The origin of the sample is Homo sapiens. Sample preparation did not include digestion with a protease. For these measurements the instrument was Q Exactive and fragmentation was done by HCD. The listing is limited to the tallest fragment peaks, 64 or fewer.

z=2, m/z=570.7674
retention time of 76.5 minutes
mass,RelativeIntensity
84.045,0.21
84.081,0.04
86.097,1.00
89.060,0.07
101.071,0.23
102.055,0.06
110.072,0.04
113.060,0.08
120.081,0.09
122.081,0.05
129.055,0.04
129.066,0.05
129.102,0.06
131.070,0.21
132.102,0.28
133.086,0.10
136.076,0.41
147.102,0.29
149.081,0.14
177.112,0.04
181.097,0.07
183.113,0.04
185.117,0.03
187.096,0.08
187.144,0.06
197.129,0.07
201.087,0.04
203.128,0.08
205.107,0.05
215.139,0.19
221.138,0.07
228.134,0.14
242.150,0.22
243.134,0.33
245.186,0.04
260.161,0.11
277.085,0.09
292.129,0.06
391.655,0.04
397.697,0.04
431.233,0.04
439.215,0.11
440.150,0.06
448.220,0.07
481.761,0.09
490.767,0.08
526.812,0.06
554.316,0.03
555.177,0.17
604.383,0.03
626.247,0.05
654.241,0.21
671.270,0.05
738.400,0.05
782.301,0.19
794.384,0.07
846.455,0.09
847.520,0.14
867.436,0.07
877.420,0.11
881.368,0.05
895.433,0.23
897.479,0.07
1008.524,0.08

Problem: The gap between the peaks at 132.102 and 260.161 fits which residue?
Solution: Between the peaks lies a gap of 128.059, matching glutamine (Q), for which the residue mass is 128.059.

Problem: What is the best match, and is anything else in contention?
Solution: M[+15.9949]EYDVQVQL
Est. probability: 0.99

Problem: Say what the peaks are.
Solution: 84.045 immonium E-H2O; 86.097 immonium L/I; 101.071 immonium Q; 102.055 immonium E; 132.102 y1; 136.076 immonium Y; 242.150 y2-H2O; 243.134 y2-NH3; 260.161 y2; 277.085 b2; 440.150 b3; 555.177 b4; 626.247 a5; 654.241 b5; 782.301 b6; 881.368 b7

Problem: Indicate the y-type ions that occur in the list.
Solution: y1 and y2.

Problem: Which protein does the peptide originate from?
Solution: E3 ubiquitin-protein ligase RFWD3 (RFWD3, Q6PCD5), residues 6 to 14.